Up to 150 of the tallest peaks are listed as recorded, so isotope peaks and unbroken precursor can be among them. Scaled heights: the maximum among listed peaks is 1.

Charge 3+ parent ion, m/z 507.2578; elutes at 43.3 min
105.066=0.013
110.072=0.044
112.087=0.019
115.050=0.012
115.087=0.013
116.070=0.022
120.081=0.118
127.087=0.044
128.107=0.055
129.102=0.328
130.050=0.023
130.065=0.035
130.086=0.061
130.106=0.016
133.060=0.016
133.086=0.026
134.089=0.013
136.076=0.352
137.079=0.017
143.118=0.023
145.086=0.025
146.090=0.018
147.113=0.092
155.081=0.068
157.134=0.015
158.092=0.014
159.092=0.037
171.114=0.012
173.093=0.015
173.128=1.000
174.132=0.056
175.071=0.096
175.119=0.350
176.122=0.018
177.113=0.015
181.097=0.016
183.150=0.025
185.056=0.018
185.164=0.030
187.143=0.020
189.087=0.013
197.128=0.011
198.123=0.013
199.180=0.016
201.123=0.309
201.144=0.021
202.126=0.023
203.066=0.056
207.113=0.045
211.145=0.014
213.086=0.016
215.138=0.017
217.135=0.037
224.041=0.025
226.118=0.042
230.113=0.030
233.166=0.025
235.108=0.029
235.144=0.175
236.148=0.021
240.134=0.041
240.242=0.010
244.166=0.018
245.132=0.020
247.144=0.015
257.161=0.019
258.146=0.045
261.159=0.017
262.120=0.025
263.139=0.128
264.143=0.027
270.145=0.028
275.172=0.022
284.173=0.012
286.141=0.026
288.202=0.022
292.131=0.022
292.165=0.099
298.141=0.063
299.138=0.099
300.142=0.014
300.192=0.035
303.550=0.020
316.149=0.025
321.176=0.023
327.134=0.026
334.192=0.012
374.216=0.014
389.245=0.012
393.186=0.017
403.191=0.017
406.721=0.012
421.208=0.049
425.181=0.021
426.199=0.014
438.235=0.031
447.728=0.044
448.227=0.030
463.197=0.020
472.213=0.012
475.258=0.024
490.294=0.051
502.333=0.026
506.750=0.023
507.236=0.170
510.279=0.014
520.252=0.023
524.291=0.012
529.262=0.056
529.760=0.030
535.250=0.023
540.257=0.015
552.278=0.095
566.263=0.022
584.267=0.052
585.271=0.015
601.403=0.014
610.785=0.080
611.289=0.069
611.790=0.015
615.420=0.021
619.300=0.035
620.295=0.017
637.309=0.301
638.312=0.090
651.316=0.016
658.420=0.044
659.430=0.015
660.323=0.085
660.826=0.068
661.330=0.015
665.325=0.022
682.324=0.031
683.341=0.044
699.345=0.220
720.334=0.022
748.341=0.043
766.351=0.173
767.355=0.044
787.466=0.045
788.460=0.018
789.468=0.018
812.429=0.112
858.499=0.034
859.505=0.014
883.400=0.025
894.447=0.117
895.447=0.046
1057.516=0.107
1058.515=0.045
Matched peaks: 175.119 (y1), 393.186 (y2), 540.257 (y3), 637.309 (y4), 766.351 (y5), 894.447 (y6), 447.728 (y6^2), 1057.516 (y7), 529.262 (y7^2), 610.785 (y8^2), 660.323 (y9^2), 201.123 (b2), 300.192 (b3), 158.092 (y1-17), 262.120 (y3-17^2), 619.300 (y4-18), 748.341 (y5-18), 520.252 (y7-18^2), 651.316 (y9-18^2), 173.128 (a2), 235.144 (VY-28 internal), 240.134 (KE-18 internal), 258.146 (KE internal), 263.139 (VY internal), 292.165 (YK internal), 299.138 (YY-28 internal), 327.134 (YY internal), 421.208 (YKE internal), 426.199 (VYY internal), 463.197 (PFW(diox) internal), 584.267 (YYKE internal), 112.087 (immonium R-17), 120.081 (immonium F), 136.076 (immonium Y), 159.092 (immonium W), 137.079 (immonium Y iso1), 174.132 (a2 iso1), 176.122 (y1 iso1), 202.126 (b2 iso1), 236.148 (VY-28 internal iso1), 264.143 (VY internal iso1), 300.142 (YY-28 internal iso1), 448.227 (y6^2 iso1), 529.760 (y7^2 iso1), 585.271 (YYKE internal iso1), 611.289 (y8^2 iso1), 611.790 (y8^2 iso2), 638.312 (y4 iso1), 660.826 (y9^2 iso1), 661.330 (y9^2 iso2), 767.355 (y5 iso1), 895.447 (y6 iso1), 1058.515 (y7 iso1)
First choice: SIVYYKEPFW(diox)R
Match confidence: 0.90
Mods: dioxidation on W10
Theoretical neutral mass: 1518.7507 Da
Explained intensity: 59%
Cleavages seen: 9 of 10
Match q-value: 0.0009
Protein's organism: Bos taurus
Observed mass: 1518.752 Da
Stretches of unproven order: S1-I2

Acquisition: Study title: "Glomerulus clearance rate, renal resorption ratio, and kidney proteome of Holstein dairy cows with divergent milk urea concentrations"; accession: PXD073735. Sample origin: Bos taurus. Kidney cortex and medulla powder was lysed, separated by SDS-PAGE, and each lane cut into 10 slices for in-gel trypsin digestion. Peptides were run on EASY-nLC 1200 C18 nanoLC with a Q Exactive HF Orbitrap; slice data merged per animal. Experimental condition: strain: German Holstein; material: kidney cortex and medulla; medium: total mixed ration, 15% crude protein. The protein sample was treated with trypsin for digestion. The data come from Q Exactive HF.